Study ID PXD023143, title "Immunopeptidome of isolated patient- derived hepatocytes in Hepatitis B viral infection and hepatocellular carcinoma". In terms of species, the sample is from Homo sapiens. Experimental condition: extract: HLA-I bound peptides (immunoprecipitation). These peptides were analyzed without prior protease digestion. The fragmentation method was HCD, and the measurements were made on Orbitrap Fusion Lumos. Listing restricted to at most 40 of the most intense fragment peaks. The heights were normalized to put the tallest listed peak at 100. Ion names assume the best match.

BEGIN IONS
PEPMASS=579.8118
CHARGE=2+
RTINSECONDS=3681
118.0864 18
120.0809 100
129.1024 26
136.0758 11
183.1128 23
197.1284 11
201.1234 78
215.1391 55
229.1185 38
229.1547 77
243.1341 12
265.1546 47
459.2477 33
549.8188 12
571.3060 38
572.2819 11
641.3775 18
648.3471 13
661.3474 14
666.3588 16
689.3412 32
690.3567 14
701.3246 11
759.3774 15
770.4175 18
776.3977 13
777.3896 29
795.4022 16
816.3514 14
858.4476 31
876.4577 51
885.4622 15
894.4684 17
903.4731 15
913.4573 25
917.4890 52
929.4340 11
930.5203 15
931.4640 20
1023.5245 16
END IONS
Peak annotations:
F immonium 120.0809
a2 201.1234
b8-H2O 876.4577
y2 265.1546
b5 571.3060
b2 229.1185
b7-H2O 777.3896
y1 118.0864
b8 894.4684
b7 795.4022
b9-H2O 1023.5245
b6-H2O 690.3567
Leading candidate: EVLQTHSVFV (secure, 99%)
Monoisotopic mass: 1157.6081 Da
Error: +0.8 ppm
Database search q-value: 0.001
Source protein: Ribosome maturation protein SBDS (SBDS, Q9Y3A5)
Residues whose order the peaks leave open: E1-V2, L3-T5, H6-S7